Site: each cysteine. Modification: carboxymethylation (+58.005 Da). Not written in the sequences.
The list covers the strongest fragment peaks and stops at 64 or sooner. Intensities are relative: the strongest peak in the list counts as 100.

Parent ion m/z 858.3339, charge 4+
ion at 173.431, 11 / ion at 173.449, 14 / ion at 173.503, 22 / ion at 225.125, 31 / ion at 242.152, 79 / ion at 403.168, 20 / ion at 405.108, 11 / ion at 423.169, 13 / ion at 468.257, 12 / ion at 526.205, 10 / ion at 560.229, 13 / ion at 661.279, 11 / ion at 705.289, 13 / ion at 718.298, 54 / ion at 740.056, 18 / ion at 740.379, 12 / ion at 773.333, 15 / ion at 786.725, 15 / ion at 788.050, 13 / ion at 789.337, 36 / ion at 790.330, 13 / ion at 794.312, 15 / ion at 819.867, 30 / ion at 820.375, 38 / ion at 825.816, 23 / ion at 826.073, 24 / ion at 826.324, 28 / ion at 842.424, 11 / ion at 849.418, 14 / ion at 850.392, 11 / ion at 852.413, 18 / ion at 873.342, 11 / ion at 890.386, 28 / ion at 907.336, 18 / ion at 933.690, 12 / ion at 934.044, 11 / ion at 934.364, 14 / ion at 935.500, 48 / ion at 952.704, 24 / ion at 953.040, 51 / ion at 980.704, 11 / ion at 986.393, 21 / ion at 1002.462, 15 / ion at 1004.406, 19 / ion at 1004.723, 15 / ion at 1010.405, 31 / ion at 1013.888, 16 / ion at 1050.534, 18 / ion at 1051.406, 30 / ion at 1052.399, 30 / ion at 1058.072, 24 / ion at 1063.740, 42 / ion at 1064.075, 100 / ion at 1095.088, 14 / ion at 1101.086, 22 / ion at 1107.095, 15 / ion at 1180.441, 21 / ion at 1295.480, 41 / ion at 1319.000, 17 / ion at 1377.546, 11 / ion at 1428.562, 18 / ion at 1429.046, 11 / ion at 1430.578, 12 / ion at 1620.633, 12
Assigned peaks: y27³⁺ 13C (1064.075) | b2 (242.152) | y6 (718.298) | y24³⁺ 13C (953.040) | y27³⁺ (1063.740) | y11 (1295.480) | y7 (789.337) | b2-NH3 (225.125) | y9 (1051.406) | y14²⁺ (826.324) | y8 (890.386) | y24³⁺ (952.704) | y25³⁺ (986.393) | y10 (1180.441) | b3 (403.168) | y24²⁺ (1428.562) | y4 (560.229) | y3 (423.169) | y23³⁺ (933.690) | internal CQD (405.108) | y5 (661.279) | y9²⁺ (526.205)
Putative IDs:
1. IQCATGYEQSEHNVCQDIDECTAGTHSCR, probability 0.99
Elemental formula: C134H204N40O58S4 | Mass error: -1.8 ppm | Bonds covered: 15 of 28 | Observed mass: 3429.306 Da | Order taken from the database: I1-Q2, Y7-C15, Q16-I18, S27-R29

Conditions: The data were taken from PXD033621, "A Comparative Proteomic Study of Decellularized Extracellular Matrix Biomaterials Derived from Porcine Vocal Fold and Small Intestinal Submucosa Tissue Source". The sample was obtained from Sus scrofa. Conditions of this sample: material: vocal fold; treatment: decellularized. The proteins underwent trypsin digestion. Spectra from Orbitrap Fusion.